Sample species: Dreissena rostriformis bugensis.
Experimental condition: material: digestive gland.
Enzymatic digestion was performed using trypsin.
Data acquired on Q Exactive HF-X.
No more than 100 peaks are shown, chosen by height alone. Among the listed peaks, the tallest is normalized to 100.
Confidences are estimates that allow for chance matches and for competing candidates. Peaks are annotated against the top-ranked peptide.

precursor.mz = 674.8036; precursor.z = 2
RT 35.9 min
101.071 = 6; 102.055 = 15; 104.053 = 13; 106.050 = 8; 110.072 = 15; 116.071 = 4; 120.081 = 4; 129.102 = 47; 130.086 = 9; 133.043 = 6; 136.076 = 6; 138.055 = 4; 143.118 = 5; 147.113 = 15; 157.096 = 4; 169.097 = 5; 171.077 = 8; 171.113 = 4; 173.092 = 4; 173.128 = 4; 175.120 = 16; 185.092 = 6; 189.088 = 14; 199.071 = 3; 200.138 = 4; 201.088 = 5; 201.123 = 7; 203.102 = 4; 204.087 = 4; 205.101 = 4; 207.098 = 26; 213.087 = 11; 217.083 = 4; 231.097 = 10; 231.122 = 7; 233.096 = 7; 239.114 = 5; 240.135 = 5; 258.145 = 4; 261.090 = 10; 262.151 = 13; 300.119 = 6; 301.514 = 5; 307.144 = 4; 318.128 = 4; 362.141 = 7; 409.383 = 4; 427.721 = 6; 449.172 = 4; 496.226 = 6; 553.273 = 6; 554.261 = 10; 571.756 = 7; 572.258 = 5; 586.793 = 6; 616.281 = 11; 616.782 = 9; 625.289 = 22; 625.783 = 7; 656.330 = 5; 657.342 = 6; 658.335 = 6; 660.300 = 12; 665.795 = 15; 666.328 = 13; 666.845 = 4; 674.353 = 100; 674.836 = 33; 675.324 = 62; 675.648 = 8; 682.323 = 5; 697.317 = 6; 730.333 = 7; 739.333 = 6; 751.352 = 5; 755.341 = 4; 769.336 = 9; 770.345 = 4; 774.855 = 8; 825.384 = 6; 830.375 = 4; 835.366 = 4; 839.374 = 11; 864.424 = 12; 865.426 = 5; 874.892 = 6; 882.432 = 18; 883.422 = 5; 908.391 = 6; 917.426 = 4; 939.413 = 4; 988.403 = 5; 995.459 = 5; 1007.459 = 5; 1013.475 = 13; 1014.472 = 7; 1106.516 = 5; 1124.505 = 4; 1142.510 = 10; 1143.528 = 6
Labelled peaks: 106.050 y1, 207.098 y2, 553.273 b5, 682.323 b6, 769.336 b7, 882.432 b8, 1013.475 b9, 1142.510 b10, 571.756 b10(2+), 189.088 y2-H2O, 318.128 y3-H2O, 449.172 y4-H2O, 169.097 b2-NH3, 864.424 b8-H2O, 995.459 b9-H2O, 1124.505 b10-H2O, 665.795 prec-H2O(2+), 362.141 internal MET, 102.055 imm E, 104.053 imm M, 110.072 imm H, 572.258 b10(2+) isotope, 770.345 b7 isotope, 865.426 b8-H2O isotope, 1014.472 b9 isotope
Best hit: GKHTEESIMETS (firm)
Elemental formula: C54H89N15O23S
Theoretical neutral mass: 1347.5976 Da
Explained intensity: 25%
Bonds covered: 7 of 11
Protein: KOW domain-containing protein (DPMN_166102, A0A9D4EW81)
Protein positions: 132-143
Precursor neutral mass: 1347.593 Da
Order not shown by the fragments: G1-E5